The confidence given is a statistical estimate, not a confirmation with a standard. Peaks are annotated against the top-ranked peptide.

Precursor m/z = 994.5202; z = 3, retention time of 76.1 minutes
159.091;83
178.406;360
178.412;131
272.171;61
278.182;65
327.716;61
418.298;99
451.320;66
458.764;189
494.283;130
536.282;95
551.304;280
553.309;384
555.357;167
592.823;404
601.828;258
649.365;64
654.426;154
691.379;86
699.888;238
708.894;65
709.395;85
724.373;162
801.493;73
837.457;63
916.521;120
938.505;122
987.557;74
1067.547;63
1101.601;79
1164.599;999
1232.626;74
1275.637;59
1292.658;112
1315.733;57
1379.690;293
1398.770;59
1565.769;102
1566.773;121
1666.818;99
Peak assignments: 272.171 [y2] | 553.309 [y5] | 724.373 [y7] | 837.457 [y8] | 938.505 [y9] | 1067.547 [y10] | 1164.599 [y11] | 1292.658 [y12] | 1379.690 [y13] | 1565.769 [y14] | 1666.818 [y15] | 418.298 [b1] | 555.357 [b2] | 278.182 [b2(2+)] | 654.426 [b3] | 327.716 [b3(2+)] | 801.493 [b4] | 916.521 [b5] | 458.764 [b5(2+)] | 987.557 [b6] | 494.283 [b6(2+)] | 1101.601 [b7] | 551.304 [b7(2+)] | 601.828 [b8(2+)] | 1315.733 [b9] | 708.894 [b10(2+)] | 536.282 [y5-17] | 1275.637 [y12-17] | 592.823 [b8-18(2+)] | 649.365 [b9-18(2+)] | 1398.770 [b10-18] | 699.888 [b10-18(2+)] | 159.091 [W immonium] | 709.395 [b10(2+) isotope] | 1566.773 [y14 isotope]
Sequence: (tmtpro)-LHVFDANTLTWSQPETLGNPPSPR (99%)
PTMs: a TMTpro tag on the N-terminus | Molecular formula: C128[13C]7H206N34[15N]2O40 | Calculated monoisotopic mass: 2980.5368 Da | Error: +0.7 ppm | Matched intensity: 89% | Bonds covered: 19 of 23 | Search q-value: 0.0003 | From protein: Rab9 effector protein with kelch motifs (RABEPK, Q7Z6M1) | Location: 170-193 | Residues whose order the peaks leave open: G18-N19, P20-S22, P23-R24

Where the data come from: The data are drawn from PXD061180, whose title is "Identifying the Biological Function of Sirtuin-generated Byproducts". Organism of origin: Homo sapiens. Sample conditions: strain: HCT116; material: cell lysate; extract: soluble fraction after 48-58 °C heat gradient; multiplexed treatments: water control, O-acetyl-ADP-ribose, ADP-ribose, nicotinamide, NAD, AMP (1 mM each). The proteins underwent trypsin digestion. MS2 spectra: HCD, acquired on Orbitrap Fusion Lumos.